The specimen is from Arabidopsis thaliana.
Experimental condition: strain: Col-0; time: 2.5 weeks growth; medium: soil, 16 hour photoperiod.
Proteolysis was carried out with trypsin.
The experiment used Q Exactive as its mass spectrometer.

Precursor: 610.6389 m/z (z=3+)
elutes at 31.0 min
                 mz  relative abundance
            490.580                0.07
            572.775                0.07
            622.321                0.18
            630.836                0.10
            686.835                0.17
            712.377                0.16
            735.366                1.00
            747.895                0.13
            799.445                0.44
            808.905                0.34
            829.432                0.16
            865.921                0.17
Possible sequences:
1) VNFPEVPRGGENEVMR 90%
Modifications: none; Calculated mass: 1828.8890 Da
Assigned peaks:
y13^3	490.580
y10^2	572.775
y11^2	622.321
y12^2	686.835
y13^2	735.366
y14^2	808.905
y15^2	865.921